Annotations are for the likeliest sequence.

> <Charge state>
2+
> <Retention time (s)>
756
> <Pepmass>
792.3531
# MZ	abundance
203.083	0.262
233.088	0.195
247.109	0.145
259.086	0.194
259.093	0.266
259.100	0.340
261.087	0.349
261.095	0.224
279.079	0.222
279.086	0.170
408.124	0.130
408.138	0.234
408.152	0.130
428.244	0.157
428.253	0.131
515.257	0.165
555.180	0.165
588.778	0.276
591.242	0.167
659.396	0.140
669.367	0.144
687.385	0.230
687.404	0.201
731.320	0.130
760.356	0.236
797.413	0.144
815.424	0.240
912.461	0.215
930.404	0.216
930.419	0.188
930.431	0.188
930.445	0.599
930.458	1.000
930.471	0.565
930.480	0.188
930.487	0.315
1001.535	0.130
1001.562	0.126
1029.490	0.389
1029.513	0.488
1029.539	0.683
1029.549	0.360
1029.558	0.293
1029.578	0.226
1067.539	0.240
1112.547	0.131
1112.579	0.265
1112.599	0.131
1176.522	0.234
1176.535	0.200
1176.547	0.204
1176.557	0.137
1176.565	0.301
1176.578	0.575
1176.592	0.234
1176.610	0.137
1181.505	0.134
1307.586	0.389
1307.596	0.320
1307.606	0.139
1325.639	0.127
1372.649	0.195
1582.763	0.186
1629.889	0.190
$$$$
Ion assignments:
- 408.138: y3 +MEE
- 555.180: y4 +M(ox)
- 428.253: b4
- 687.385: b7 +SAT
- 815.424: b8 +Q
- 930.458: b9 +D
- 1029.513: b10 +V
- 515.257: b10^2
- 1176.557: b11 +M(ox)
- 588.778: b11^2
- 1307.596: b12 +M
- 259.093: y2-H2O
- 669.367: b7-H2O
- 797.413: b8-H2O
- 912.461: b9-H2O
- 1112.547: b11-CH4SO
- 1372.649: b13-CH4SO
- 1001.535: a10
- 760.356: p-CH4SO^2
- 408.124: internal M(ox)ME
Call: KGEISATQDVM(ox)MEE (confident, 98%)
Mods: oxidation on M11; Calculated monoisotopic mass: 1582.6855 Da; Cleavages seen: 7 of 13; From protein: Bleomycin hydrolase (BLMH, Q13867); Location: 202-215; Organism: Homo sapiens

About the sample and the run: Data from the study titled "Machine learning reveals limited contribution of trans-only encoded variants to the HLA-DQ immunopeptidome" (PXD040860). Organism: Homo sapiens. The experiment did not involve protease digestion of the sample. Recorded on TripleTOF 5600.